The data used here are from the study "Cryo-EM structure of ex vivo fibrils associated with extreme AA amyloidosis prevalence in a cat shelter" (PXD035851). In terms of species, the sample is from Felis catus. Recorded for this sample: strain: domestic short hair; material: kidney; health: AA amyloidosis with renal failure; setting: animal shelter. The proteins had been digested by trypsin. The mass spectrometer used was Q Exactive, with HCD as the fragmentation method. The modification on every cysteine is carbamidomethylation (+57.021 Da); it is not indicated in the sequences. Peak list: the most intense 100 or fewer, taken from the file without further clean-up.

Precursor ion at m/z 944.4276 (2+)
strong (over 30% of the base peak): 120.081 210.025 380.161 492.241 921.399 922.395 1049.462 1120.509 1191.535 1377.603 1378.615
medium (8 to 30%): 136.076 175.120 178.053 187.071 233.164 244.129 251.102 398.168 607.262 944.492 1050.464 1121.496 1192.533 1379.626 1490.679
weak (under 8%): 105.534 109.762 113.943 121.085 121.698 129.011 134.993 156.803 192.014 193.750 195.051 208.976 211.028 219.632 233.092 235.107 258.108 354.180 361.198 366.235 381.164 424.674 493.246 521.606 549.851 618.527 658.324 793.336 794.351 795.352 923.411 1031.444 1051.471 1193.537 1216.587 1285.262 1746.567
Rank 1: YSFLGEAAQGAWDMWR, secure, 99%
Formula: C87H118N22O24S
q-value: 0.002
Neutral mass: 1886.841 Da
Specificity: one end was not made by the enzyme
Order not shown by the fragments: Y1-S2, G5-E6, G10-A11
Explained peaks:
| m/z | ion |
|---|---|
| 120.081 | immonium F |
| 380.161 | b_3-H2O |
| 921.399 | y_7 |
| 1191.535 | y_10 |
| 1377.603 | y_12 |
| 1120.509 | y_9 |
| 492.241 | y_3 |
| 1049.462 | y_8 |
| 1378.615 | y_12 13C |
| 922.395 | y_7 13C |
| 136.076 | immonium Y |
| 175.120 | y_1 |
| 1192.533 | y_10 13C |
| 1050.464 | y_8 13C |
| 251.102 | b_2 |
| 187.071 | internal GE |
| 1379.626 | y_12 13C2 |
| 607.262 | y_4 |
| 398.168 | b_3 |
| 1490.679 | y_13 |
| 793.336 | y_5 |
| 233.092 | b_2-H2O |
| 381.164 | b_3-H2O 13C |
| 235.107 | internal SF |
| 1051.471 | y_8 13C2 |
| 361.198 | y_2 |
| 258.108 | internal GEA |
| 1193.537 | y_10 13C2 |
| 1031.444 | y_8-H2O |
| 121.085 | immonium F 13C |
| 493.246 | y_3 13C |